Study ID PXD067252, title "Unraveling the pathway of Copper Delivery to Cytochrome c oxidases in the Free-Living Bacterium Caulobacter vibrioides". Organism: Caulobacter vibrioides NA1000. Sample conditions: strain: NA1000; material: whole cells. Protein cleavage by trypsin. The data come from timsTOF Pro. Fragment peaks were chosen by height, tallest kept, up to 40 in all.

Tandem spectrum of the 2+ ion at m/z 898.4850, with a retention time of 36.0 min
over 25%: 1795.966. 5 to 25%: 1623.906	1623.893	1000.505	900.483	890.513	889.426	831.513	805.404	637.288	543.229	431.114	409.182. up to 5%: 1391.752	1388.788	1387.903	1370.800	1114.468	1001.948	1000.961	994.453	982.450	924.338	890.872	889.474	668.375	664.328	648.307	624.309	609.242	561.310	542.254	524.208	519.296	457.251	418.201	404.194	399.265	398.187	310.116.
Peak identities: y14 1623.91 | b3 310.12 | b4 409.18 | b5 524.21 | b6 637.29 | p-18^2 889.47
Best match: GDHVDLDTLKSVEIVR
Estimated confidence: 0.90
Competing matches: -
Error: +4.4 ppm | Intensity explained: 13% | Backbone bonds with an ion: 5 of 15 | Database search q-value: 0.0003 | Protein's organism: Caulobacter vibrioides | Measured neutral mass: 1794.955 Da | Stretches of unproven order: G1-D2, D7-R16